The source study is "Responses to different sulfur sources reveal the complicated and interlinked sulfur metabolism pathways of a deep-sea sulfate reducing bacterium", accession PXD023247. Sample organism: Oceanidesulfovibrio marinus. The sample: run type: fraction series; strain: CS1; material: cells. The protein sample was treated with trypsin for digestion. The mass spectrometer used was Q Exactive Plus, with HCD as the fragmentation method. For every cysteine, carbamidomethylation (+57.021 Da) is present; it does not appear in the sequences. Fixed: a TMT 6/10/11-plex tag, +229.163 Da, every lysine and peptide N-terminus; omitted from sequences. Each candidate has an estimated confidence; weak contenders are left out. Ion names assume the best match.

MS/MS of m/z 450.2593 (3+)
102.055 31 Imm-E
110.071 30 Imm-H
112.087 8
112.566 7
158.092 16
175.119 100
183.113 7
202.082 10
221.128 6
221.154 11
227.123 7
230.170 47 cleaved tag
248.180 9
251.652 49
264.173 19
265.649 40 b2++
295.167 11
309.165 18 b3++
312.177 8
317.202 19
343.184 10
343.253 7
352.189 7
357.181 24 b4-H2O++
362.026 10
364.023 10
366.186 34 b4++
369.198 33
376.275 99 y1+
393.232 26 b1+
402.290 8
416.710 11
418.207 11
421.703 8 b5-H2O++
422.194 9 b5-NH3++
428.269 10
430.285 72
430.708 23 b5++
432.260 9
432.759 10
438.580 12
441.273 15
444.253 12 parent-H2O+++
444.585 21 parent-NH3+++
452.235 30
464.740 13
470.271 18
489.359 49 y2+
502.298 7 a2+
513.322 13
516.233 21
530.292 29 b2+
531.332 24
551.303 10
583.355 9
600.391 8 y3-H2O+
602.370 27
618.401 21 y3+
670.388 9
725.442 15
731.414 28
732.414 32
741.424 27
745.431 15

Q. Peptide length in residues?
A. 7 residues in total.

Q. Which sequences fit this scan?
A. YHSNELK (almost certain, 99%)
Looks chimeric with: LTSAEVM[+15.9949]GHR (3+, m/z 449.24): 175.119 y1+, 312.177 y2+, 369.198 y3+, 516.233 y4+, 531.332 b3+, 602.370 b4+, 731.414 b5+